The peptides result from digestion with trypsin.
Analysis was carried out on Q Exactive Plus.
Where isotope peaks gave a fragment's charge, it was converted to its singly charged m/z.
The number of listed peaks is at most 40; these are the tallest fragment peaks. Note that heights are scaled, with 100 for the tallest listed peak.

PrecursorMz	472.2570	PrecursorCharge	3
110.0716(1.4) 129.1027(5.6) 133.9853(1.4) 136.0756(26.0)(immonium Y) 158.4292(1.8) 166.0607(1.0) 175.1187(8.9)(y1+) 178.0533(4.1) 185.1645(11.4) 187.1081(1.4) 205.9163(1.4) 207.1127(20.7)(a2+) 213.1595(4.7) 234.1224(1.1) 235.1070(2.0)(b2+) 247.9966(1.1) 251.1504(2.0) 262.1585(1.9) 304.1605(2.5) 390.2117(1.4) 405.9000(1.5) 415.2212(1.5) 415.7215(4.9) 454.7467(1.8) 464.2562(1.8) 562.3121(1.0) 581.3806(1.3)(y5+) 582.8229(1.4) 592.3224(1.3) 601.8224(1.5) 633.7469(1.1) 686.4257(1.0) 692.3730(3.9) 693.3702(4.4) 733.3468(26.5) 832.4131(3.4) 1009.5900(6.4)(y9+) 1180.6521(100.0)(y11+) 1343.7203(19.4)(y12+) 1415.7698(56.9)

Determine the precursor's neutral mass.
1413.749 Da. Working: subtract the proton mass 1.00728 from the m/z, then multiply by 3.

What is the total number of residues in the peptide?
Number of residues: 13.

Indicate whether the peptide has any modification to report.
Modifications to report: none.

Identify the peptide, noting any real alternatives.
AYGNNASRPIPVR
ID confidence: 0.98

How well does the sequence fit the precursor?
Since the calculated m/z is 472.2565, the error works out to +1.0 ppm.

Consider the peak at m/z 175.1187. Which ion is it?
The peak at m/z 175.1187 comes from y1+, that is, the last residue (R), charge 1+.